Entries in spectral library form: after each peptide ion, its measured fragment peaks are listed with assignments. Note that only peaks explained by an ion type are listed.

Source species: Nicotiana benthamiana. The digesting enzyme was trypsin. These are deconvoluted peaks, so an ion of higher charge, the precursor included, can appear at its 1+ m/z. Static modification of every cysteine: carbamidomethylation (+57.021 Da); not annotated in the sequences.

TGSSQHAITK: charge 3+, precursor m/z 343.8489
129.102 (100) y1-H2O
928.485 (94) y9
871.462 (69) y8
147.113 (68) y1
784.434 (51) y7
130.086 (45) y1-NH3
569.340 (45) y5
248.161 (42) y2
131.081 (33) a2
159.076 (28) b2
432.282 (25) y4
110.071 (24) immonium H
910.475 (21) y9-H2O
680.376 (15) y6-NH3
101.071 (13) immonium Q
697.402 (10) y6
361.246 (9) y3
285.174 (8) y5^2
764.368 (8) b8-H2O
How sure: 0.99

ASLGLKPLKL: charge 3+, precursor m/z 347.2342
768.534 (100) y7
470.334 (43) y4
968.650 (35) y9
339.239 (34) internal LKP
881.618 (32) y8
131.081 (31) a2
159.076 (26) b2
260.197 (24) y2
132.102 (15) y1
598.428 (14) y5
258.144 (10) internal SLG
How sure: 0.99

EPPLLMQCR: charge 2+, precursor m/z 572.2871
917.469 (100) y7
594.248 (58) y4
707.332 (49) y5
183.149 (34) internal PL-CO
820.416 (21) y6
1014.522 (21) y8
209.092 (20) b2-H2O
306.145 (19) b3-H2O
199.108 (18) a2
175.119 (18) y1
211.144 (16) internal PL
463.208 (14) y3
419.229 (12) b4-H2O
102.055 (6) a1
199.180 (6) internal LL-CO
227.103 (5) b2
101.071 (5) immonium Q
335.150 (4) y2
532.312 (4) b5-H2O
227.175 (3) internal LL
324.227 (3) internal PLL
How sure: 0.99

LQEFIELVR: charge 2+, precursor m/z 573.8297
905.508 (100) y7
776.466 (38) y6
120.081 (32) immonium F
242.150 (26) b2
1015.557 (20) y8-H2O
1016.539 (19) y8-NH3
516.314 (18) y4
629.397 (18) y5
175.119 (13) y1
225.123 (12) b2-NH3
371.192 (10) b3
1033.572 (8) y8
387.271 (7) y3
887.501 (6) y7-H2O
233.165 (5) internal FI-CO
102.055 (5) immonium E
258.108 (4) internal QE
261.160 (3) internal FI
243.134 (3) internal IE
214.155 (3) a2
101.071 (3) immonium Q
274.187 (3) y2
215.139 (2) internal IE-CO
501.234 (2) b4-NH3
354.165 (2) b3-NH3
How sure: 0.99